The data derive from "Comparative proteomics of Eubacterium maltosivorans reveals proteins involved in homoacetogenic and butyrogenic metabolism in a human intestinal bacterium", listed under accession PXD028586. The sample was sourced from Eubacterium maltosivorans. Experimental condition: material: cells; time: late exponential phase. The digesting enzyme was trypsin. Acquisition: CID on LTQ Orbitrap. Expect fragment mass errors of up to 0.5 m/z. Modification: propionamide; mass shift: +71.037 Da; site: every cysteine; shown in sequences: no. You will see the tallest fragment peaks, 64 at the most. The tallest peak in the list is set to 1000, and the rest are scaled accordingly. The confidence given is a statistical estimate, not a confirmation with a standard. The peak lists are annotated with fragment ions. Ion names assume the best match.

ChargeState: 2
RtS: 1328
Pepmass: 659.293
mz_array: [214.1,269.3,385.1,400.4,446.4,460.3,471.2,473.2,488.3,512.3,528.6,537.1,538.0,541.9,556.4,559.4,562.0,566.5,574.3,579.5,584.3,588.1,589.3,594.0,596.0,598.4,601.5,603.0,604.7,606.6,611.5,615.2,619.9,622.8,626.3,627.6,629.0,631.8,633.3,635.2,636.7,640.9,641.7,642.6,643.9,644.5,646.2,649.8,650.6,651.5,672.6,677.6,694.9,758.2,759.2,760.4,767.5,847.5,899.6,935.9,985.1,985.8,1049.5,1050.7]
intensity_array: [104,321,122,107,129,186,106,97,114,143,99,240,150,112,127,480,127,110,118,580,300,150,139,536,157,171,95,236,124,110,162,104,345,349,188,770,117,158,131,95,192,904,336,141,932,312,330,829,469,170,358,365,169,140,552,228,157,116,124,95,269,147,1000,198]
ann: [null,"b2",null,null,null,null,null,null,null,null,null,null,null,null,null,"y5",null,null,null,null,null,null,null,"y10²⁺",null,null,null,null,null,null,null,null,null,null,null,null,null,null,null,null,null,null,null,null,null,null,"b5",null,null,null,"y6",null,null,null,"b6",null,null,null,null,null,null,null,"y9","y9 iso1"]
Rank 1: MHDM[+15.9949]DIPESVK
Confidence in the match: near certain, 99%
Modified residues: oxidation on M4
Theoretical neutral mass: 1316.5741 Da
Intensity explained: 23%
Bonds covered: 4 of 10
From protein: D-3-phosphoglycerate dehydrogenase (CPZ25_016590, A0A4P9CDB3)
Protein positions: 42-52
Protein's organism: Eubacterium maltosivorans
Measured neutral mass: 1316.571 Da
Order taken from the database: D3-D5, P7-K11